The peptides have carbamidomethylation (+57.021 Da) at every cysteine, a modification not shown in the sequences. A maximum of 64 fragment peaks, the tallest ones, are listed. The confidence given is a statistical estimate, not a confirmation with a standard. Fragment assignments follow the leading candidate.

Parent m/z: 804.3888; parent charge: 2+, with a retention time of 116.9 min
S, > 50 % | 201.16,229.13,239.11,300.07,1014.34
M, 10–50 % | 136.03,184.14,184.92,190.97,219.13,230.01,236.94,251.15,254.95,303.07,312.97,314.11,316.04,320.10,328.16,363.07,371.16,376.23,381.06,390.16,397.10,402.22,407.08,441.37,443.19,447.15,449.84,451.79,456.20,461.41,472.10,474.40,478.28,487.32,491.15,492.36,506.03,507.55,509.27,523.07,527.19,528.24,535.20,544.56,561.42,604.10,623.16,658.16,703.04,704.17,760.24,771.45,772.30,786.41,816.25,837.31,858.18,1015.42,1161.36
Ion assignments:
m/z 229.13: b2
m/z 1014.34: y9
m/z 300.07: b3
m/z 201.16: a2
m/z 1015.42: y9 13C
m/z 816.25: y7
m/z 447.15: b4
m/z 1161.36: y10
m/z 509.27: y5
m/z 491.15: y5-H2O
Best hit: DLAFFPTFCGSAFK [confident]
Modifications: only the fixed ones; Monoisotopic mass: 1606.7490 Da; Error: +8.7 ppm; Share of listed intensity explained: 33%; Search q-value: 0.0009; Protein match: Elongation factor G 2 (fusA2, Q9KPM5); Neutral mass: 1606.763 Da; Stretches of unproven order: D1-L2, P6-T7, F8-C9, G10-K14

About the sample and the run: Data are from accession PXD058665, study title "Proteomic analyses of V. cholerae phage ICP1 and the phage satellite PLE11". Species listed for the study: Vibrio cholerae O1 biovar El Tor str. N16961 and Vibrio phage ICP1_2006_E. Conditions of this sample: strain: ICP1_2006_Dha_E deltaCRISPR deltacas2-3; material: purified ICP1 virions; genotype: PLE-negative host; treatment: infection with ICP1_2006_Dha_E deltaCRISPR deltacas2-3 at MOI 2.5. The digest was prepared with trypsin. Fragmentation was carried out by HCD, with Orbitrap Fusion Lumos as the instrument. Fragment tolerance: 0.5 m/z.